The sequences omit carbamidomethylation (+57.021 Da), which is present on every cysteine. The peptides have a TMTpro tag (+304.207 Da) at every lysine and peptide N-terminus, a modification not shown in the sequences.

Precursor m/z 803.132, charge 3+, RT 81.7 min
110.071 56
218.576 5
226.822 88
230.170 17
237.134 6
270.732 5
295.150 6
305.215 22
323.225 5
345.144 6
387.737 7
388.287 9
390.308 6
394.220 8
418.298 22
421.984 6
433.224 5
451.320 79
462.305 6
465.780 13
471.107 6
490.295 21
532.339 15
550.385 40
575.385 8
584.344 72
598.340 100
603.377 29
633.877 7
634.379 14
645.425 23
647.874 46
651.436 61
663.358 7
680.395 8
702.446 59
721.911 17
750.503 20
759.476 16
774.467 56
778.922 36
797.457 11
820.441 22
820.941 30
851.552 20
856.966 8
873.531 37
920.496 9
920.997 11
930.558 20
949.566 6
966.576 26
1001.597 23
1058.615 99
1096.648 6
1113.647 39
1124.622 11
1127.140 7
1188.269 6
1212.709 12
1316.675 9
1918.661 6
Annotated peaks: y1 451.320; y2 550.385; y3 651.436; y4 750.503; y5 851.552; y6 966.576; y7 1113.647; y8 1212.709; b1 418.298; b2 532.339; b3 645.425; b4 774.467; b5 873.531; b6 930.558; b7 1001.597; b8 1058.615; b9²⁺ 598.340; b10²⁺ 647.874; b12²⁺ 778.922; b13-H2O²⁺ 820.441; b15-H2O²⁺ 920.496; b15-NH3²⁺ 920.997; precursor-NH3³⁺ 797.457; internal HV 237.134; H immonium 110.071; intact tag 305.215; b13-H2O²⁺ iso1 820.941
Best match: LNLEVGAGHVFDTVTVK [confident, 99%]
Molecular formula: C97[13C]14H181N23[15N]4O31
Bond coverage: 16 of 16
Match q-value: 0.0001
Protein match: Glycine dehydrogenase (decarboxylating) (gcvP, Q6MPZ6)
Location: 376-392
Organism: Bdellovibrio bacteriovorus
Observed mass: 2406.374 Da

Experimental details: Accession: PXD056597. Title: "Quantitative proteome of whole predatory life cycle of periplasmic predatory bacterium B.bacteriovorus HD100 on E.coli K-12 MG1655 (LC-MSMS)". The sample under study is from Bdellovibrio bacteriovorus HD100. Sample conditions: strain: HD100 and K-12 MG1655; material: cell pellet; genotype: wild type; medium: Ca/HEPES buffer. Enzyme used for proteolysis: trypsin. The data come from Orbitrap Fusion Lumos.